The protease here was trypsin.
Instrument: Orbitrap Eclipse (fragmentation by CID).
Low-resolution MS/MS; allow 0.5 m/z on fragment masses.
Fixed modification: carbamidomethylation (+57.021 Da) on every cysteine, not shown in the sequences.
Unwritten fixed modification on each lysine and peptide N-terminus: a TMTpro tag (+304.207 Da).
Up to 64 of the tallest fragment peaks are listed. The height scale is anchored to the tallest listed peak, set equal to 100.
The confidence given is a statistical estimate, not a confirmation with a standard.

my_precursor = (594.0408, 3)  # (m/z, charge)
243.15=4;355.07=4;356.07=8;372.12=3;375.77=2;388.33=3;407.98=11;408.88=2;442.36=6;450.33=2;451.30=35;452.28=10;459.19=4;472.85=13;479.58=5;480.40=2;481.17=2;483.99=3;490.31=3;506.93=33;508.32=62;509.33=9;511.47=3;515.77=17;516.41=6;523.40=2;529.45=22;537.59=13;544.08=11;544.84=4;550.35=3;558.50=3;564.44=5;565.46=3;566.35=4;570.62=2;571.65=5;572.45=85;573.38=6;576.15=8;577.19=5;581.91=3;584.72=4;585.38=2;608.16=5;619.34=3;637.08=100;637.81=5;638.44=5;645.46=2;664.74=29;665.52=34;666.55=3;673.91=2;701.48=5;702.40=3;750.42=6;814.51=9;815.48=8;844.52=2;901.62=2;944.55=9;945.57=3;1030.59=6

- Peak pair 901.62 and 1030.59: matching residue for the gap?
  Between the peaks lies a gap of 128.97, matching glutamate (E), for which the residue mass is 129.04.

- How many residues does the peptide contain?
  11 residues in total.

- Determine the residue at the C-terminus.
  K = lysine.

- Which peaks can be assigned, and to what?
  451.30 y1 +K, 508.32 y2 +G, 750.42 y4 +LE, 701.48 b4, 814.51 b5 +I, 407.98 b5²⁺, 901.62 b6 +S, 1030.59 b7 +E, 515.77 b7²⁺, 572.45 b8²⁺ +L, 637.08 b9²⁺ +E, 665.52 b10²⁺ +G, 490.31 y2-H2O, 619.34 y3-H2O, 506.93 b7-H2O²⁺, 452.28 y1 13C, 509.33 y2 13C, 702.40 b4 13C

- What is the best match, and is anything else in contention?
  LALVISELEGK
Confidence in the match: 0.99

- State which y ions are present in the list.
  y1, y2 and y4.

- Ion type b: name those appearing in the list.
  b4, b5, b6, b7, b8, b9 and b10.